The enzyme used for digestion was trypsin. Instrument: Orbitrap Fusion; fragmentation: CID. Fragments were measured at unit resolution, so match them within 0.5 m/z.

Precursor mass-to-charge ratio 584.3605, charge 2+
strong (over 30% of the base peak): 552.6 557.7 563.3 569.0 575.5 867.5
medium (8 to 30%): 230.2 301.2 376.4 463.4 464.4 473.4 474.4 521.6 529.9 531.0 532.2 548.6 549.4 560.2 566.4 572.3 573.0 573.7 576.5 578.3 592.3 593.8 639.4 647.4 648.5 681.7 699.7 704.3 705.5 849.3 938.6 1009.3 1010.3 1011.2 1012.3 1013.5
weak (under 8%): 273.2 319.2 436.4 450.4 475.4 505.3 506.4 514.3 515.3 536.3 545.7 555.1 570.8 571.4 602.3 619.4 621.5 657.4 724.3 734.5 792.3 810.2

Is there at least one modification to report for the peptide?
Yes. Modification entry: a TMT 6/10/11-plex tag on the N-terminus and a TMT 6/10/11-plex tag on K7.

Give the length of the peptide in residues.
Number of residues: 7.

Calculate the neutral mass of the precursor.
1166.706 Da; that is (m/z − 1.00728) times 2.

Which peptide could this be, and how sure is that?
[TMT6plex]-AYGALSK[TMT6plex]
Estimated confidence: 0.99

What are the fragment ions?
273.2 = a1, 301.2 = b1, 376.4 = y1, 436.4 = a2, 463.4 = y2, 464.4 = b2, 575.5 = precursor-H2O 2+, 592.3 = b4, 647.4 = y4, 867.5 = y6

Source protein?
Zinc finger protein 668 (ZNF668, Q96K58), residues 148 to 154.

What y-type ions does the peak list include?
y1, y2, y4 and y6.